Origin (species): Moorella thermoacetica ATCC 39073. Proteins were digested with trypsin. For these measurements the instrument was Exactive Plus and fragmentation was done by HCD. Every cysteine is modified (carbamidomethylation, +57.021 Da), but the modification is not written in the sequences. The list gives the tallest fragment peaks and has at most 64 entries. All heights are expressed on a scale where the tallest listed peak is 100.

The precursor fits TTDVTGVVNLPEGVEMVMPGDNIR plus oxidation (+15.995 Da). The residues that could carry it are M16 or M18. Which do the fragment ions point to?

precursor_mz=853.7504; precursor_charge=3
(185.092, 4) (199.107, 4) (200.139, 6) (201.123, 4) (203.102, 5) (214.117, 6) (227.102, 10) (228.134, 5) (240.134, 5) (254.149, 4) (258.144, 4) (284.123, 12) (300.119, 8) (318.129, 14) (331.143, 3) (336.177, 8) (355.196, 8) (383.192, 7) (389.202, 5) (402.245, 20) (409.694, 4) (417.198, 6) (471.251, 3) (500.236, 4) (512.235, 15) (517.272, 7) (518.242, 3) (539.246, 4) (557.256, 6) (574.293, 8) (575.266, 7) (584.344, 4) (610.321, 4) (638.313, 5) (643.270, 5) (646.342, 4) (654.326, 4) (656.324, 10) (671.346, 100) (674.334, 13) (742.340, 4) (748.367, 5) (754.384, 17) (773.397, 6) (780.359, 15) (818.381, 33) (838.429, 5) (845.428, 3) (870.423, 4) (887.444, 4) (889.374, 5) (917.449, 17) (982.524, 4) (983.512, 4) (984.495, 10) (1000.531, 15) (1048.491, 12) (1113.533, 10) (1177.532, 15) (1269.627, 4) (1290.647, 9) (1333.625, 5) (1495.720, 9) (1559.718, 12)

The observation of y7++ at 409.694, y7 at 818.381 and y8 at 917.449 is consistent with M18 and inconsistent with M16. The modification is on M18: TTDVTGVVNLPEGVEMVM(ox)PGDNIR.

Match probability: 99%
Peak annotations: y3 +NIR (402.25); y4 +D (517.27); y5 +G (574.29); y6 +P (671.35); y6++ (336.18); y7 +M(ox) (818.38); y7++ (409.69); y8 +V (917.45); y9 +M (1048.49); y10 +E (1177.53); y12 +GV (1333.63); y14 +PE (1559.72); y14++ (780.36); b2 +TT (203.10); b3 +D (318.13); b4 +V (417.20); b5 +T (518.24); b6 +G (575.27); b7 +V (674.33); b8 +V (773.40); b9 +N (887.44); b10 +L (1000.53); y7-CH4SO (754.38); y9-CH4SO (984.50); y10-CH4SO (1113.53); y12-CH4SO (1269.63); y14-CH4SO (1495.72); y14-CH4SO++ (748.37); b2-H2O (185.09); b3-H2O (300.12); b5-H2O (500.24); b6-H2O (557.26); b7-H2O (656.32); b9-NH3 (870.42); b10-H2O (982.52); a4 (389.20); a7 (646.34); internal PE-CO (199.11); internal NL-CO (200.14); internal VT (201.12); internal VN (214.12); internal PE (227.10); internal NL (228.13); internal VTG-H2O (240.13); internal VTG (258.14); internal PEG (284.12); internal PEGV (383.19); internal PEGVE (512.24); internal PEGVEM (643.27)